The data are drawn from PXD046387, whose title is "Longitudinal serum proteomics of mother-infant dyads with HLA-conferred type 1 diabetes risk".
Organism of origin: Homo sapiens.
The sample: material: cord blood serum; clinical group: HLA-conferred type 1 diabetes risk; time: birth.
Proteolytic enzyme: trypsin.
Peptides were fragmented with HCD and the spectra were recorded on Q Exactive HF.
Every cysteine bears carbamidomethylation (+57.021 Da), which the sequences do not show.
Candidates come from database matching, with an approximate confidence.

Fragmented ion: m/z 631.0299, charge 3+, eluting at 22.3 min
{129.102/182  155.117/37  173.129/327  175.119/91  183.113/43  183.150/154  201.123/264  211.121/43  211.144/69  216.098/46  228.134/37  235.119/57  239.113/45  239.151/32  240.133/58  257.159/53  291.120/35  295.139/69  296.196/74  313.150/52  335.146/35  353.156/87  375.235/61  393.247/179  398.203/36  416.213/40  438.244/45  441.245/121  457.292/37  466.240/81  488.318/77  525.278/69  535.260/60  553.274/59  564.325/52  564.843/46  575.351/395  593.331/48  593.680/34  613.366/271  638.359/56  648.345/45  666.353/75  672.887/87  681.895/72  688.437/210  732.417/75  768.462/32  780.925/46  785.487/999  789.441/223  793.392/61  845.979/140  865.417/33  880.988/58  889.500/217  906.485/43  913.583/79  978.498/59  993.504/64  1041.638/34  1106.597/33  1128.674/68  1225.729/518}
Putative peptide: LSINTHPSQKPLSITVR
Posterior probability: 0.99
Also possible: none in contention
Error: -0.4 ppm
Matched intensity: 88%
Backbone bonds with an ion: 15 of 16
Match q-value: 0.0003
From protein: Complement C3 (C3, P01024)
Residues whose order the peaks leave open: T15-V16
Peak identities: 173.129 a2, 175.119 y1, 183.113 b2-H2O, 183.150 PL-CO internal, 201.123 b2, 211.121 TH-CO internal, 211.144 PL internal, 216.098 NT internal, 228.134 IN internal, 235.119 HP internal, 239.113 TH internal, 257.159 y2-NH3, 295.139 PSQ-H2O internal, 296.196 b3-H2O, 313.150 PSQ internal, 335.146 NTH-H2O internal, 353.156 NTH internal, 375.235 y3, 393.247 y7++, 416.213 SINT internal, 441.245 PSQK internal, 457.292 y8++, 466.240 INTH internal, 488.318 y4, 564.325 y15+++, 564.843 y10++, 575.351 y5, 593.331 y16+++, 613.366 y11++, 638.359 a6, 648.345 b6-H2O, 666.353 b6, 672.887 y12-H2O++, 681.895 y12++, 688.437 y6, 732.417 y13++, 768.462 y7-NH3, 780.925 y14-NH3++, 785.487 y7, 789.441 y14++, 845.979 y15++, 880.988 y16-NH3++, 889.500 y16++, 913.583 y8, 978.498 b9, 1041.638 y9, 1106.597 b10, 1128.674 y10, 1225.729 y11